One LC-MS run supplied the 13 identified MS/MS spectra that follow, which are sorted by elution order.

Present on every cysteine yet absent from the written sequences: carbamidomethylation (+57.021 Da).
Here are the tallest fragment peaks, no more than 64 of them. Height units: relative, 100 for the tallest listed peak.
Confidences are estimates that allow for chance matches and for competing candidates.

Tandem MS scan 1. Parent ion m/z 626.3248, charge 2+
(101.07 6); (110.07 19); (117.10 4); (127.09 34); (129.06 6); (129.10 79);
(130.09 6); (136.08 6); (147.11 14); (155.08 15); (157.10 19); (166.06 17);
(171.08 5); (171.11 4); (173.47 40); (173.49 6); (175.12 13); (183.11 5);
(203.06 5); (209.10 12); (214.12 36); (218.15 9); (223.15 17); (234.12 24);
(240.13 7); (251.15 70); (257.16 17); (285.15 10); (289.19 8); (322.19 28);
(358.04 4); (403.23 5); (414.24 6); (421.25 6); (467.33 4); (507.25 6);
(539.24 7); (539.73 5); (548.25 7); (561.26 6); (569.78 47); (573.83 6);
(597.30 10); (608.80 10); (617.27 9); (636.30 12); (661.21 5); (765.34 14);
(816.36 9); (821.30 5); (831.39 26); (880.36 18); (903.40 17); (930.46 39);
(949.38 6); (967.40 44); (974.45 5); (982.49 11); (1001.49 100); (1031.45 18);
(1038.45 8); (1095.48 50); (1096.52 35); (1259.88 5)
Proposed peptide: LHAVNNAEVER
Est. probability: 0.99
Close rivals: none
What each peak is: 110.07 -> imm. H; 175.12 -> y1; 223.15 -> a2; 251.15 -> b2; 322.19 -> b3; 403.23 -> y3; 421.25 -> b4; 561.26 -> y10-NH3(2+); 569.78 -> y10(2+); 831.39 -> y7; 930.46 -> y8; 1001.49 -> y9
Apparently also in the isolation window: GVGASDEEM(ox)AAAK, 2+, precursor 626.28. Ions: 147.11 -> y1; 157.10 -> b2; 214.12 -> b3; 218.15 -> y2; 285.15 -> b4; 289.19 -> y3; 507.25 -> y5; 636.30 -> y6; 765.34 -> y7; 880.36 -> y8; 967.40 -> y9

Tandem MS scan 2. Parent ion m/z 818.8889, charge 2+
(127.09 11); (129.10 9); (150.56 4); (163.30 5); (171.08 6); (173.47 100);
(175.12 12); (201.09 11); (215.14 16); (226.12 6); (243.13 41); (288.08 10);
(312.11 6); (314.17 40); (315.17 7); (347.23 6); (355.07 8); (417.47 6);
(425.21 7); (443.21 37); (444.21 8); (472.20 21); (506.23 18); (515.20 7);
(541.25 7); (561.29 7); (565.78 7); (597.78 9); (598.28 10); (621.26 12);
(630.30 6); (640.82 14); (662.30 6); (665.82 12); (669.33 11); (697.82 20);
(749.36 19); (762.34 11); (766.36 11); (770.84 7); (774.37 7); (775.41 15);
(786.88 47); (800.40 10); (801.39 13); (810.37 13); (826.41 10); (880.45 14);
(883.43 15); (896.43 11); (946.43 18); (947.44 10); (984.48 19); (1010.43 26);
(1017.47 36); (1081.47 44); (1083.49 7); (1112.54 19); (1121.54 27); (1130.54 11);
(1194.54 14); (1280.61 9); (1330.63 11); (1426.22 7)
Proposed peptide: LEAEIANM(ox)KDEMAR
Est. probability: 0.99
Close rivals: none
What each peak is: 175.12 -> y1; 215.14 -> a2; 243.13 -> b2; 314.17 -> b3; 443.21 -> b4; 506.23 -> y4; 565.78 -> y10-CH4SO(2+); 597.78 -> y10(2+); 598.28 -> y10(2+) M+1; 621.26 -> y5; 630.30 -> y11-CH4SO(2+); 662.30 -> y11(2+); 665.82 -> y12-CH4SO(2+); 697.82 -> y12(2+); 749.36 -> y6; 762.34 -> y13(2+); 786.88 -> prec-CH4SO(2+); 810.37 -> prec-NH3(2+); 1010.43 -> y8; 1017.47 -> y9-CH4SO; 1081.47 -> y9; 1194.54 -> y10; 1330.63 -> y12-CH4SO

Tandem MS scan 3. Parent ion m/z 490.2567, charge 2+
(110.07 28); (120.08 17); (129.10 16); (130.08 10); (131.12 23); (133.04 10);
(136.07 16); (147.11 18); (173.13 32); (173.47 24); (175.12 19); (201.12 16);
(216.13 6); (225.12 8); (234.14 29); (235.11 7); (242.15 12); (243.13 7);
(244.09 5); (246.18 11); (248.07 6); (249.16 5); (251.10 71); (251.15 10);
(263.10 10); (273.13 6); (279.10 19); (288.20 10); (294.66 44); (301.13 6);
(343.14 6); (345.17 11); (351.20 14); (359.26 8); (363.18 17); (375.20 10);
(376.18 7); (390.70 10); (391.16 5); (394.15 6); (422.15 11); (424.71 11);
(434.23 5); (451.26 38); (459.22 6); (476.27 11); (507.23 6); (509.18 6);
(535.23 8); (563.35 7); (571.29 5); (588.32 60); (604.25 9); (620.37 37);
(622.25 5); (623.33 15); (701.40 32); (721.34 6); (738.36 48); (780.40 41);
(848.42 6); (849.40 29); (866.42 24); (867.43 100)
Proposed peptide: IQDFLESK
Est. probability: 0.99
Close rivals: none
What each peak is: 120.08 -> imm. F; 129.10 -> y1-H2O; 130.08 -> y1-NH3; 147.11 -> y1; 216.13 -> y2-H2O; 225.12 -> b2-NH3; 234.14 -> y2; 242.15 -> b2; 345.17 -> y3-H2O; 363.18 -> y3; 376.18 -> int. DFL; 391.16 -> int. QDF; 424.71 -> y7-H2O(2+); 476.27 -> y4; 623.33 -> y5; 721.34 -> y6-NH3; 738.36 -> y6; 849.40 -> y7-NH3; 866.42 -> y7

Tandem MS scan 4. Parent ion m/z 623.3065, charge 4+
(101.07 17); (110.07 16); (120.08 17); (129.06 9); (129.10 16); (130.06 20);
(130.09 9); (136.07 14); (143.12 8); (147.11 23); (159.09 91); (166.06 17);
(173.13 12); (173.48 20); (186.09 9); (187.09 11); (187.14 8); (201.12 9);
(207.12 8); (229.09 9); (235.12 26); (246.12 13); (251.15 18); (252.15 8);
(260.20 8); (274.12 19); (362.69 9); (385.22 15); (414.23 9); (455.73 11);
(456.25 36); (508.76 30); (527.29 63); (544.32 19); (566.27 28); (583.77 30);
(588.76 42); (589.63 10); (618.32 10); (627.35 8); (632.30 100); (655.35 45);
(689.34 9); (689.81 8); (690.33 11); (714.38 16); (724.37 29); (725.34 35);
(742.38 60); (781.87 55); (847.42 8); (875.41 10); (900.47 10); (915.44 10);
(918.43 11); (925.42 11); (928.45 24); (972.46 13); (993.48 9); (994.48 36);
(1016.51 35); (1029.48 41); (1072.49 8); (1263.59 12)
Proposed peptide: RIDAAQSWLADPHGGPEGEENIK
Est. probability: 0.99
Close rivals: none
What each peak is: 101.07 -> imm. Q; 110.07 -> imm. H; 129.10 -> y1-H2O; 130.09 -> y1-NH3; 147.11 -> y1; 159.09 -> imm. W; 207.12 -> int. PH-CO; 235.12 -> int. PH; 246.12 -> int. SW-CO; 260.20 -> y2; 274.12 -> int. SW; 362.69 -> b7-H2O(2+); 385.22 -> b3; 455.73 -> b8-H2O(2+); 456.25 -> b4; 527.29 -> b5; 583.77 -> y11(2+); 627.35 -> a6; 632.30 -> y12(2+); 655.35 -> b6; 689.34 -> y6; 689.81 -> y13(2+); 714.38 -> a7; 724.37 -> b7-H2O; 725.34 -> y14(2+); 742.38 -> b7; 781.87 -> y15(2+); 900.47 -> a8; 915.44 -> y8; 918.43 -> y17(2+); 928.45 -> b8; 972.46 -> y9; 1029.48 -> y10; 1263.59 -> y12

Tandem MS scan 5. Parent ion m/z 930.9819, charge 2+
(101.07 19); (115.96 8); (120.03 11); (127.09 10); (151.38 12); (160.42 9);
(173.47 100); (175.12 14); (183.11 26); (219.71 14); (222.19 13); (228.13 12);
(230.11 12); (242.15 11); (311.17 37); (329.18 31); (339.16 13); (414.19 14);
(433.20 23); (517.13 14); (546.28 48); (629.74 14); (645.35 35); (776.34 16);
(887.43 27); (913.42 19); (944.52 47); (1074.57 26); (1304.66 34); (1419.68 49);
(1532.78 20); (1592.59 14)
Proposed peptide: VTQIDTETQTVVLDNGK
Est. probability: 0.90
Close rivals: none
What each peak is: 101.07 -> imm. Q; 183.11 -> b2-H2O; 230.11 -> int. TQ; 242.15 -> int. QI; 311.17 -> b3-H2O; 329.18 -> b3; 433.20 -> y4; 546.28 -> y5; 645.35 -> y6; 1074.57 -> y10; 1304.66 -> y12; 1419.68 -> y13; 1532.78 -> y14

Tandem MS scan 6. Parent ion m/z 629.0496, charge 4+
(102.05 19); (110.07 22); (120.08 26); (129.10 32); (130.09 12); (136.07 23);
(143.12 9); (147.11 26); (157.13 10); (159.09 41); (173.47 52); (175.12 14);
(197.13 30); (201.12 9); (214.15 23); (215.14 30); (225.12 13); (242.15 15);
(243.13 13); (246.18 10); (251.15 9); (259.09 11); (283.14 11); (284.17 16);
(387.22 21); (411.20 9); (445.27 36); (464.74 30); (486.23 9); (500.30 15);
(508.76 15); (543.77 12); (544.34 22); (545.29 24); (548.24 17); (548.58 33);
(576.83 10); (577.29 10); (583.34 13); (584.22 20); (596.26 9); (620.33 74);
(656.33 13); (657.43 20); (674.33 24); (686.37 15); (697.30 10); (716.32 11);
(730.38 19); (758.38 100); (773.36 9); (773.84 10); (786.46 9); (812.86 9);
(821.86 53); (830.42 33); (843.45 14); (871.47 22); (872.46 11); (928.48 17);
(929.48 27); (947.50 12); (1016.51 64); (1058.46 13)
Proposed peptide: RFPVEEIPDDEKECADWLHK
Est. probability: 0.90
Close rivals: none
What each peak is: 102.05 -> imm. E; 110.07 -> imm. H; 120.08 -> imm. F; 129.10 -> y1-H2O; 130.09 -> y1-NH3; 147.11 -> y1; 159.09 -> imm. W; 201.12 -> b3(2+); 284.17 -> y2; 486.23 -> int. ADWL; 500.30 -> b4; 548.24 -> y13(3+); 548.58 -> y13(3+) M+1; 583.34 -> y4; 730.38 -> a6; 758.38 -> b6; 812.86 -> y13-H2O(2+); 821.86 -> y13(2+); 871.47 -> b7; 1058.46 -> y8

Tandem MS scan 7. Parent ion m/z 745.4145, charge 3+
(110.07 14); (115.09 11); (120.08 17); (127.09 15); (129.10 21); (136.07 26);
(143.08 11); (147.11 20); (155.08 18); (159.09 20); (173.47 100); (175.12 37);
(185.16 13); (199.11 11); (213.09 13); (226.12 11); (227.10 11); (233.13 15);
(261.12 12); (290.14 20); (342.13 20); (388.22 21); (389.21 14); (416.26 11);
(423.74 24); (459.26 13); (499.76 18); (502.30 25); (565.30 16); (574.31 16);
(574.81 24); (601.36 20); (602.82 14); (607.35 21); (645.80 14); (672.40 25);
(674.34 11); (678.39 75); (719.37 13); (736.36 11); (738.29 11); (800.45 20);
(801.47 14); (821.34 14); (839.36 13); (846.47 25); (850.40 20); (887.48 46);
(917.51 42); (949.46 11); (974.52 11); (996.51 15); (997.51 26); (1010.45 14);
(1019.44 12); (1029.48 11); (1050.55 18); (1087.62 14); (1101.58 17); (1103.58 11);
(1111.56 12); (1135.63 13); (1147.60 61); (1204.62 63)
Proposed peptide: IIHTAAAPAAIGPYSQAVLVDR
Est. probability: 0.99
Close rivals: none
What each peak is: 110.07 -> imm. H; 115.09 -> int. AA-CO; 127.09 -> int. GP-CO; 136.07 -> imm. Y; 143.08 -> int. AA; 155.08 -> int. GP; 175.12 -> y1; 233.13 -> int. PY-CO; 261.12 -> int. PY; 290.14 -> y2; 388.22 -> b8(2+); 389.21 -> y3; 423.74 -> b9(2+); 459.26 -> b10(2+); 502.30 -> y4; 565.30 -> y10-H2O(2+); 574.31 -> y10(2+); 601.36 -> y5; 602.82 -> y11(2+); 607.35 -> b6; 672.40 -> y6; 678.39 -> b7; 800.45 -> y7; 846.47 -> b9; 887.48 -> y8; 917.51 -> b10; 1050.55 -> y9; 1087.62 -> b12; 1147.60 -> y10; 1204.62 -> y11

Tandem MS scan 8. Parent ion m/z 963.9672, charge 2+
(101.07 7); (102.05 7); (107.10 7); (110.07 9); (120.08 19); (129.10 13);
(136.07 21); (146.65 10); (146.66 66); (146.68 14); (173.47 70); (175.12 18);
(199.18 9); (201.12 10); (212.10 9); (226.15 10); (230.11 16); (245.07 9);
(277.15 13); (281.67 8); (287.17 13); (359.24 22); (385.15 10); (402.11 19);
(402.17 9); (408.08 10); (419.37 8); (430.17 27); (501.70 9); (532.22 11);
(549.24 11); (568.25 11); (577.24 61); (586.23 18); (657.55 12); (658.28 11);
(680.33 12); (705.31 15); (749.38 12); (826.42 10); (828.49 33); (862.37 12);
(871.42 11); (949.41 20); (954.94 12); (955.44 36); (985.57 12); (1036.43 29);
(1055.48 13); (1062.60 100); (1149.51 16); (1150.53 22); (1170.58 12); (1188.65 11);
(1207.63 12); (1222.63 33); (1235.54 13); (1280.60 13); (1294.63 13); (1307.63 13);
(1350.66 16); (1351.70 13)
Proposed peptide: (pyro)-QGFNFQCPHGEALVAIR
Est. probability: 0.90
Close rivals: none
What each peak is: 101.07 -> imm. Q; 102.05 -> imm. E; 110.07 -> imm. H; 120.08 -> imm. F; 175.12 -> y1; 359.24 -> y3; 430.17 -> b4; 577.24 -> b5; 749.38 -> y13(2+); 828.49 -> y8; 871.42 -> y15-NH3(2+); 955.44 -> prec-NH3(2+); 1062.60 -> y10; 1222.63 -> y11

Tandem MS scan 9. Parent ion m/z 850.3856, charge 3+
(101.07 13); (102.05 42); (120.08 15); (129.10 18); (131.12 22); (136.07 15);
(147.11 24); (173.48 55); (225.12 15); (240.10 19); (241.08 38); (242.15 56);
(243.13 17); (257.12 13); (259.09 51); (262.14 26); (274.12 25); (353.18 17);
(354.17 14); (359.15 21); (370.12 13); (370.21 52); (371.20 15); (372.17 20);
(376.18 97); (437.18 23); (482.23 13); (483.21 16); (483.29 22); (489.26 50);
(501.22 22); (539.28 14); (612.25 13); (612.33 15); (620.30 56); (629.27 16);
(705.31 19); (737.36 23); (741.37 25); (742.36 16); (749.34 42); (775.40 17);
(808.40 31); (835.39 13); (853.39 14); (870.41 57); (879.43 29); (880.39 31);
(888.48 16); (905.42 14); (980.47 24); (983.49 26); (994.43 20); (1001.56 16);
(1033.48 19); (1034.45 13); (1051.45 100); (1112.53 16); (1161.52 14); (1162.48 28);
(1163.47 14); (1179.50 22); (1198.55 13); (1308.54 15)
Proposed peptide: IQQLEEELEEEQGNMEMINDK
Est. probability: 0.99
Close rivals: none
What each peak is: 101.07 -> imm. Q; 102.05 -> imm. E; 129.10 -> y1-H2O; 147.11 -> y1; 225.12 -> b2-NH3; 241.08 -> int. EE-H2O; 242.15 -> b2; 243.13 -> int. LE; 257.12 -> int. QQ; 259.09 -> int. EE; 262.14 -> y2; 353.18 -> b3-NH3; 354.17 -> int. LEE-H2O; 359.15 -> y3-NH3; 370.21 -> b3; 372.17 -> int. LEE; 376.18 -> y3; 483.29 -> b4; 489.26 -> y4; 501.22 -> int. LEEE; 612.33 -> b5; 620.30 -> y5; 741.37 -> b6; 749.34 -> y6; 853.39 -> b7-NH3; 870.41 -> b7; 880.39 -> y7; 983.49 -> b8; 994.43 -> y8; 1051.45 -> y9; 1112.53 -> b9; 1162.48 -> y10-NH3; 1179.50 -> y10; 1308.54 -> y11

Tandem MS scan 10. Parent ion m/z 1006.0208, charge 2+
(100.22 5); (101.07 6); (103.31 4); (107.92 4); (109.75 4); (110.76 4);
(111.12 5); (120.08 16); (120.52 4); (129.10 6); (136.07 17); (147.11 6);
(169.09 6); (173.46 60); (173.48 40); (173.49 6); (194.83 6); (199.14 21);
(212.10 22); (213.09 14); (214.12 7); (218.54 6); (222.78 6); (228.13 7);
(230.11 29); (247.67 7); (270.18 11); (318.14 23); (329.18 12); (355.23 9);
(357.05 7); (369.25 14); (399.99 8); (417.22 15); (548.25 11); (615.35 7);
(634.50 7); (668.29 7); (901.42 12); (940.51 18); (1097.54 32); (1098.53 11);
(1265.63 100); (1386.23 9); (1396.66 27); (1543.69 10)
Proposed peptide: VVVGLM(ox)MPAPVYDAYELK
Est. probability: 0.90
Close rivals: none
What each peak is: 129.10 -> y1-H2O; 136.07 -> imm. Y; 147.11 -> y1; 199.14 -> b2; 318.14 -> int. GLM(ox); 355.23 -> b4; 369.25 -> int. VVGL; 615.35 -> b6; 901.42 -> y7; 1097.54 -> y9; 1265.63 -> y11; 1396.66 -> y12; 1543.69 -> y13

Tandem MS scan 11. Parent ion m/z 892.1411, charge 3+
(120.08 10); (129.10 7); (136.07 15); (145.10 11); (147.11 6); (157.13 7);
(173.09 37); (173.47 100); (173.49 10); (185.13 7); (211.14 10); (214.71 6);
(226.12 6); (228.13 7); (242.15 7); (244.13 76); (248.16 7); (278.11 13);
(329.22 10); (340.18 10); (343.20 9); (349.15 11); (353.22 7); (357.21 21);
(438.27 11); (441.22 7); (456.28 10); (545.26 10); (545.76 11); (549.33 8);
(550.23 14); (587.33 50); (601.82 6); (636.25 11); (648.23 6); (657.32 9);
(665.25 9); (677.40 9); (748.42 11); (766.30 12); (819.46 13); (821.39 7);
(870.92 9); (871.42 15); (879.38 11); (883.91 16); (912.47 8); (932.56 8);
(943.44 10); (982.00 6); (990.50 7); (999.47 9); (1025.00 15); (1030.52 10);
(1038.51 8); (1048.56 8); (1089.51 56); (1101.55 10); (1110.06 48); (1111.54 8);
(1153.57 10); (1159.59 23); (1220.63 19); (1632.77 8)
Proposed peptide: TAALVGISTAADHFVTAFNSLPIETK
Est. probability: 0.90
Close rivals: none
What each peak is: 120.08 -> imm. F; 129.10 -> y1-H2O; 145.10 -> a2; 147.11 -> y1; 173.09 -> b2; 226.12 -> b3-H2O; 244.13 -> b3; 248.16 -> y2; 329.22 -> a4; 340.18 -> int. PIE; 349.15 -> int. FNS; 357.21 -> b4; 438.27 -> b5-H2O; 456.28 -> b5; 587.33 -> y5; 601.82 -> y11-H2O(2+); 1025.00 -> y19(2+); 1048.56 -> y9; 1101.55 -> y21-NH3(2+); 1110.06 -> y21(2+); 1159.59 -> y22(2+); 1220.63 -> y11

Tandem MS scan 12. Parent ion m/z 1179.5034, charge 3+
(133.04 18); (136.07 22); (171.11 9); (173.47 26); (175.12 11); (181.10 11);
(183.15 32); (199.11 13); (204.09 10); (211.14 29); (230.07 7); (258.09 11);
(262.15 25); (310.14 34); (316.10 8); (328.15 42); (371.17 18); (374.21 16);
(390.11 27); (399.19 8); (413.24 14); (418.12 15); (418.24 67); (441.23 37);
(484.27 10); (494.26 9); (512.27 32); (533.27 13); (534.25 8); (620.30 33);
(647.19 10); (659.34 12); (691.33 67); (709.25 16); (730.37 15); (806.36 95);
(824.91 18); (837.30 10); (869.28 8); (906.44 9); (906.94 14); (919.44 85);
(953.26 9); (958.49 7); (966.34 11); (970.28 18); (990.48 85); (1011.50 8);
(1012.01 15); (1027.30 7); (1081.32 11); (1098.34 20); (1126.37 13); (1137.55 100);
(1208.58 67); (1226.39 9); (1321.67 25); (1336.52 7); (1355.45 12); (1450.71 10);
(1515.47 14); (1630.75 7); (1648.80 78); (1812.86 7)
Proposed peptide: DNCPCCYGAQECPLYPTELAFALDASDGVSR
Est. probability: 0.99
Close rivals: none
What each peak is: 133.04 -> imm. C(cam); 136.07 -> imm. Y; 171.11 -> int. PT-CO; 175.12 -> y1; 181.10 -> int. PT-H2O; 183.15 -> int. PL-CO; 199.11 -> int. PT; 211.14 -> int. PL; 230.07 -> b2; 258.09 -> int. CP; 262.15 -> y2; 310.14 -> int. PTE-H2O; 328.15 -> int. PTE; 371.17 -> int. CPL; 374.21 -> int. PLY; 390.11 -> b3; 418.24 -> y4; 441.23 -> int. PTEL; 512.27 -> int. PTELA; 533.27 -> y5; 620.30 -> y6; 647.19 -> b5; 659.34 -> int. PTELAF; 691.33 -> y7; 806.36 -> y8; 824.91 -> y16(2+); 906.44 -> y17(2+); 906.94 -> y17(2+) M+1; 919.44 -> y9; 953.26 -> b7-NH3; 970.28 -> b7; 990.48 -> y10; 1011.50 -> y19(2+); 1012.01 -> y19(2+) M+1; 1027.30 -> b8; 1081.32 -> b9-NH3; 1098.34 -> b9; 1137.55 -> y11; 1208.58 -> y12; 1226.39 -> b10; 1321.67 -> y13; 1355.45 -> b11; 1450.71 -> y14; 1515.47 -> b12; 1648.80 -> y16

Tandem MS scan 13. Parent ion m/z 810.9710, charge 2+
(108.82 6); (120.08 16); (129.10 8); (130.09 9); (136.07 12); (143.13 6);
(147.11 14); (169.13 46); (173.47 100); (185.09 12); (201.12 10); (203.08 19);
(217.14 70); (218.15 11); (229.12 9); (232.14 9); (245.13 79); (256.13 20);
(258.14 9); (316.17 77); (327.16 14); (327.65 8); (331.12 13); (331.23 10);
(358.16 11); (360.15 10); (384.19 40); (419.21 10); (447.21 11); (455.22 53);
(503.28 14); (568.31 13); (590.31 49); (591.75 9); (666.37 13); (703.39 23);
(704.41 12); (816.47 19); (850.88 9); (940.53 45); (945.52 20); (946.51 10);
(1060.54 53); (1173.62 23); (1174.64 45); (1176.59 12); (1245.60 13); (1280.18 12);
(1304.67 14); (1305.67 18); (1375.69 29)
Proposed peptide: (ac)-AAAAGALLPGDGILIAGK
Est. probability: 0.90
Close rivals: none
What each peak is: 129.10 -> y1-H2O; 130.09 -> y1-NH3; 147.11 -> y1; 185.09 -> b2; 256.13 -> b3; 258.14 -> y3-NH3; 327.16 -> b4; 384.19 -> b5; 455.22 -> b6; 568.31 -> b7; 940.53 -> y10

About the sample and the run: The analysed material came from Labeo rohita. The protein sample was treated with trypsin for digestion. The mass spectrometer used was Orbitrap Fusion, with HCD as the fragmentation method.